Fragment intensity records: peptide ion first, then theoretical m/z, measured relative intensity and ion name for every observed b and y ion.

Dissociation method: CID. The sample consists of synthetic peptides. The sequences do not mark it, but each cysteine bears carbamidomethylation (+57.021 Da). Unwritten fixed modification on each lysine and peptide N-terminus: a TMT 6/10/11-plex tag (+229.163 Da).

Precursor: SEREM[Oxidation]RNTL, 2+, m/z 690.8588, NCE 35
```text
> 446.245:10 = b2
> 602.346:30 = b3
> 625.311:10 = b8++
> 650.329:100 = y5
> 731.389:20 = b4
```

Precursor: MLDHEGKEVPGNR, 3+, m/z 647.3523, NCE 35
```text
> 361.211:5 = b1
> 363.694:1 = b4++
> 428.215:1 = b5++
> 443.236:19 = y4
> 474.295:5 = b2
> 514.806:3 = y7++
> 542.305:16 = y5
> 543.317:44 = y8++
> 589.322:89 = b3
> 607.838:10 = y9++
> 635.355:23 = b7++
> 671.347:4 = y6
> 676.368:100 = y10++
> 699.876:24 = b8++
> 726.381:5 = b4
> 733.881:6 = y11++
> 749.410:31 = b9++
> 790.423:10 = y12++
> 797.937:1 = b10++
> 826.448:3 = b11++
> 855.423:15 = b5
> 883.469:30 = b12++
> 1085.626:2 = y8
```

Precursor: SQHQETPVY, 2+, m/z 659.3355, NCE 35
```text
> 281.150:2 = y2
> 355.693:4 = b4++
> 378.202:31 = y3
> 420.214:7 = b5++
> 445.261:2 = b2
> 470.738:19 = b6++
> 479.250:12 = y4
> 519.264:11 = b7++
> 568.799:100 = b8++
> 582.320:11 = b3
> 608.293:1 = y5
> 710.378:7 = b4
> 736.351:2 = y6
> 839.421:15 = b5
> 940.469:66 = b6
```

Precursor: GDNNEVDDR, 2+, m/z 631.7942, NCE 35
```text
> 287.192:2 = b1
> 290.146:49 = y2
> 402.219:23 = b2
> 488.702:5 = y8++
> 504.241:11 = y4
> 516.262:9 = b3
> 747.327:2 = y6
> 759.347:18 = b5
> 858.415:9 = b6
> 861.370:24 = y7
> 973.442:100 = b7
> 1088.469:22 = b8
```

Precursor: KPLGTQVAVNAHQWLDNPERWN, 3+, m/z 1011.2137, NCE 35
```text
> 427.797:1 = b4++
> 475.241:4 = y3
> 478.321:2 = b5++
> 542.350:13 = b6++
> 587.428:21 = b1
> 591.884:15 = b7++
> 604.284:2 = y4
> 615.289:1 = y9++
> 627.403:22 = b8++
> 676.937:21 = b9++
> 679.318:1 = y10++
> 684.481:10 = b2
> 701.337:12 = y5
> 733.958:22 = b10++
> 747.847:5 = y11++
> 769.477:34 = b11++
> 783.366:3 = y12++
> 797.565:7 = b3
> 815.379:45 = y6
> 838.006:23 = b12++
> 840.387:5 = y13++
> 854.586:3 = b4
> 889.922:4 = y14++
> 902.036:33 = b13++
> 925.440:4 = y15++
> 930.406:12 = y7
> 955.634:4 = b5
> 974.974:7 = y16++
> 995.075:10 = b14++
> 1043.490:10 = y8
> 1051.617:13 = b15++
> 1083.693:5 = b6
> 1089.527:2 = y18++
> 1109.131:100 = b16++
> 1118.038:2 = y19++
> 1166.152:31 = b17++
> 1174.580:1 = y20++
> 1182.761:7 = b7
> 1214.679:10 = b18++
> 1223.107:4 = y21++
> 1229.570:16 = y9
> 1253.798:9 = b8
> 1279.200:4 = b19++
> 1352.867:10 = b9
> 1357.251:1 = b20++
> 1357.628:10 = y10
> 1450.290:1 = b21++
> 1466.910:6 = b10
> 1494.687:7 = y11
> 1537.947:9 = b11
> 1565.724:3 = y12
> 1675.005:2 = b12
> 1679.767:5 = y13
> 1778.836:1 = y14
> 1849.873:2 = y15
```

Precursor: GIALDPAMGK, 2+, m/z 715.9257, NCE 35
```text
> 287.192:4 = b1
> 376.276:5 = y1
> 400.276:8 = b2
> 433.297:7 = y2
> 471.313:10 = b3
> 564.338:7 = y3
> 584.397:9 = b4
> 635.375:3 = y4
> 699.424:100 = b5
> 732.428:98 = y5
> 796.477:1 = b6
> 847.455:9 = y6
> 867.514:2 = b7
> 960.539:5 = y7
> 998.554:2 = b8
> 1031.576:7 = y8
> 1055.576:1 = b9
> 1144.660:1 = y9
```